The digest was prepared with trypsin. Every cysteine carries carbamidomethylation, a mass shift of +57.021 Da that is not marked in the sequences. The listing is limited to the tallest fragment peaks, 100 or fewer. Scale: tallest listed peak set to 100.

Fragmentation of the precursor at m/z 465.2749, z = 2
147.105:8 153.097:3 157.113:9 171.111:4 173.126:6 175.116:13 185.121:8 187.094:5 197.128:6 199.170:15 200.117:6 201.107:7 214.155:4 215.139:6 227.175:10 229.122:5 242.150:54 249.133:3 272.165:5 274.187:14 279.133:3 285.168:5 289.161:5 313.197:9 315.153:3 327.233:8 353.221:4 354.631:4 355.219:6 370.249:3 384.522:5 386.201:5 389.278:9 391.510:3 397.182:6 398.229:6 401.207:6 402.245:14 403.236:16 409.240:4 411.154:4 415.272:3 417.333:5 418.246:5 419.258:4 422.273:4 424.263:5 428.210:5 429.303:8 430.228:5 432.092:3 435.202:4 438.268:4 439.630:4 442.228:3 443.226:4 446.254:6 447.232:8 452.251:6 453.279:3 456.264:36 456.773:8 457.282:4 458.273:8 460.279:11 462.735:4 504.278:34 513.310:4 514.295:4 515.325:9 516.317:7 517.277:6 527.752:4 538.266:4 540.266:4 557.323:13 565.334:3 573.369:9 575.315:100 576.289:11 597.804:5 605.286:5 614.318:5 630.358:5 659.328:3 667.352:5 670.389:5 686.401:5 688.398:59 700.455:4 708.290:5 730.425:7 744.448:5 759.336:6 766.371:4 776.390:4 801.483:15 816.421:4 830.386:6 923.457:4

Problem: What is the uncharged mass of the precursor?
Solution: First m/z − 1.00728, then × 2: 928.535 Da.

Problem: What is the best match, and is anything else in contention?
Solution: GALLATEVR, probability 0.99

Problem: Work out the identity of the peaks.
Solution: 575.315 (y5), 688.398 (y6), 242.150 (b3), 504.278 (y4), 801.483 (y7), 274.187 (y2), 175.116 (y1), 227.175 (internal-LL), 386.201 (y3-NH3), 670.389 (y6-H2O), 214.155 (a3)

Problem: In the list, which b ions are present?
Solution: b3.

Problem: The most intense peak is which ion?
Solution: m/z: 575.315 | Ion: y5 | Description: the last 5 residues (ATEVR), charge 1+

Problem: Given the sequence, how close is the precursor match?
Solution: The deviation from the calculated m/z of 465.2744 is +1.1 ppm.

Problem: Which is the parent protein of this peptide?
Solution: Eukaryotic translation initiation factor 3 subunit 7, putative (TGME49_317720, A0A125YUR1), residues 475 to 483.